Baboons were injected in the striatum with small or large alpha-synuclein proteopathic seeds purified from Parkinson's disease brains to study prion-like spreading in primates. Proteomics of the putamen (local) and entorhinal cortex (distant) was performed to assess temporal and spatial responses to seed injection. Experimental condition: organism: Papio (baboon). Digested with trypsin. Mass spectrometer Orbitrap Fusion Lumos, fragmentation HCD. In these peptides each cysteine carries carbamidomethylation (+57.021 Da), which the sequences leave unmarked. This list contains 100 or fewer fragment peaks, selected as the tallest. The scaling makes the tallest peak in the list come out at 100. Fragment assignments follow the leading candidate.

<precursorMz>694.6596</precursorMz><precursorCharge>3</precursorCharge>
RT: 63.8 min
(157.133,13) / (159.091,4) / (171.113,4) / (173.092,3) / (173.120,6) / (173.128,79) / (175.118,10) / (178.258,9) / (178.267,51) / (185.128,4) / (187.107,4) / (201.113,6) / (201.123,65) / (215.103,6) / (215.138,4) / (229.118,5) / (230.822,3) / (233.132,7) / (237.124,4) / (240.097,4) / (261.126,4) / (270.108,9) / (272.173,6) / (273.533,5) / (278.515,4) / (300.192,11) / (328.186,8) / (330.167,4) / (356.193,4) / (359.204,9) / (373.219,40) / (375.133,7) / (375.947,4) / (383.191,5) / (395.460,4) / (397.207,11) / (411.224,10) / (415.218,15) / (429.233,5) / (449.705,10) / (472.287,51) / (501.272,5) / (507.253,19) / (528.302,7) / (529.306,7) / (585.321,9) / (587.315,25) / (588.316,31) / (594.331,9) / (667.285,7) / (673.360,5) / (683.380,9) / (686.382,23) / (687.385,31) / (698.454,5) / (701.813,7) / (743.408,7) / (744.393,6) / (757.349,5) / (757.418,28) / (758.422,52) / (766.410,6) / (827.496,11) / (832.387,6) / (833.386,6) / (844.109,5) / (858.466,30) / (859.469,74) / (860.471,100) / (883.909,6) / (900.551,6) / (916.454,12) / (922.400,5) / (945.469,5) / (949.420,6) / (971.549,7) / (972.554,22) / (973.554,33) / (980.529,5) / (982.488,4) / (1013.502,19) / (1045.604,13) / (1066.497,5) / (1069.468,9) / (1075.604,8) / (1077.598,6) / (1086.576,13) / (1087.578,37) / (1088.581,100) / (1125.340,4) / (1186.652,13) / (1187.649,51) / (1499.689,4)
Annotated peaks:
mz,ion
175.118,y1 +R
673.360,y6
744.393,y7 +A
916.454,y9 +GD
1013.502,y10 +P
507.253,y10^2
667.285,b5
922.400,b8 +PSA
1069.468,b9 +F
757.349,y15-NH3^2
159.091,W immonium
Peptide: DWLHDPSAFPGDAGEQAIR, fairly confident, 90%
Modifications: none
Theoretical neutral mass: 2080.9603 Da
Precursor error: -1.6 ppm
Intensity explained: 7%
Bond coverage: 7 of 18
Protein: Vinculin (VCL, A0A096P4K3)
Looks chimeric with: SLVDLTAVDVPTR [z=2] - b2 201.123, b3 300.192, y3 373.219, b4 415.218, y4 472.287, b5 528.302, y5 587.315, y6 686.382, y7 757.418, y8 858.466, y9 971.549, y10 1086.576